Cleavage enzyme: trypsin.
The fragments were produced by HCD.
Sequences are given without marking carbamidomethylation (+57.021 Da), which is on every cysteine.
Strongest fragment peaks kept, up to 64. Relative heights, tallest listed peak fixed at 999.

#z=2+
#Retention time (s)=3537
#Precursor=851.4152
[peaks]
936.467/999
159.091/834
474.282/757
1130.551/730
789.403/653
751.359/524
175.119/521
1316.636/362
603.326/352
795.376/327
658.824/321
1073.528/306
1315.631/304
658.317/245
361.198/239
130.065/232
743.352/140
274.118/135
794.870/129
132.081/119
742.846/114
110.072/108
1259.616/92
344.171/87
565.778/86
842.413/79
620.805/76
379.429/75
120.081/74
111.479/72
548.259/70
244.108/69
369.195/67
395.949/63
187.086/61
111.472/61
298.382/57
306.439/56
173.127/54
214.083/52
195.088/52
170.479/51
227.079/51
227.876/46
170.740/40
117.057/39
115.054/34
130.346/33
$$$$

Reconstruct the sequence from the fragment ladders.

At charge 2+, a precursor m/z of 851.4152 gives a neutral mass of 1700.816 Da.

y-ion ladder, read starting at the C-terminus, from H2O plus a proton (19.018):
y1 175.119: +156.101 = R
y2 361.198: +186.079 = W
y3 474.282: +113.084 = L/I
y4 603.326: +129.044 = E
y5 789.403: +186.077 = W
y6 936.467: +147.064 = F
y7 1073.528: +137.061 = H
y8 1130.551: +57.023 = G
y10 1315.631: +185.080 = a gap that fits A + N, or G + Q (order open)
Spacing between the final y ion and MH+: 386.19 = unidentified residues

Together the steps give (386.19 Da)(185.080 Da)GHFWELWR, with each open stretch written as its mass. L stands for leucine or isoleucine, which have the same mass.

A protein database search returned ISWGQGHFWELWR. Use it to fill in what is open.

The gap of 386.19 is ISW, calculated 386.195.
The gap of 185.080 is GQ, calculated 185.080.
Total: 1700.821 Da calculated, 1700.816 Da from the precursor.

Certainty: 0.99
Labelled peaks: 110.072 is imm. H, 120.081 is imm. F, 159.091 is imm. W, 173.127 is a2, 175.119 is y1, 195.088 is internal GH, 244.108 is internal WG, 274.118 is internal SW, 344.171 is y2-17, 361.198 is y2, 369.195 is b3-18, 474.282 is y3, 565.778 is y8^2, 603.326 is y4, 620.805 is y9-18^2, 658.317 is y10^2, 658.824 is y10^2 13C, 742.846 is y11-17^2, 743.352 is y11-17^2 13C, 751.359 is y11^2, 789.403 is y5, 794.870 is y12^2, 842.413 is precursor-18^2, 936.467 is y6, 1073.528 is y7, 1130.551 is y8, 1315.631 is y10, 1316.636 is y10 13C